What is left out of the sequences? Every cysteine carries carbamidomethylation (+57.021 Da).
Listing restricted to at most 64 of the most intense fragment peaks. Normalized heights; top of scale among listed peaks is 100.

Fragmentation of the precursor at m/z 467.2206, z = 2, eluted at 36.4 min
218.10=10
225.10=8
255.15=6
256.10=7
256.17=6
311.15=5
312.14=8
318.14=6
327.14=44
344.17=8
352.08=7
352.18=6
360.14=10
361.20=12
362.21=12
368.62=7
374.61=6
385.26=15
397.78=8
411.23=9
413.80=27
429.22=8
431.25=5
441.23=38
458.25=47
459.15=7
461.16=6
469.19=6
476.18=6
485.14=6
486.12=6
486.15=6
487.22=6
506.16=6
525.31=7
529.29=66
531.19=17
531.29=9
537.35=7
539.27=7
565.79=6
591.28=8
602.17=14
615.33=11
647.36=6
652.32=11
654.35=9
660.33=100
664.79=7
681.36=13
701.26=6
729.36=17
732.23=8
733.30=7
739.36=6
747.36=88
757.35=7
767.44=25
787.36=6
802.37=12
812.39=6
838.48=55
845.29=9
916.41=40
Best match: WSMAPWR (high, 99%)
Chemical formula: C44H60N12O9S; Mass error: -6.5 ppm; Matched intensity: 39%; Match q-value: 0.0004; Protein: histidine kinase (CCNA_03272, A0A0H3CB79); Position in protein: 107-113; Residues whose order the peaks leave open: W6-R7
What each peak is: y2 361.20 | y3 458.25 | y4 529.29 | y5 660.33 | y6 747.36 | y2-17 344.17 | y3-17 441.23 | y6-18 729.36

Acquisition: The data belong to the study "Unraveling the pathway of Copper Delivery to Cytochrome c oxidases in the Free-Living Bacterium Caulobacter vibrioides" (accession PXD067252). The sample analysed here came from Caulobacter vibrioides NA1000. Sample details: strain: NA1000; material: whole cells. Digested with trypsin. The data come from timsTOF Pro.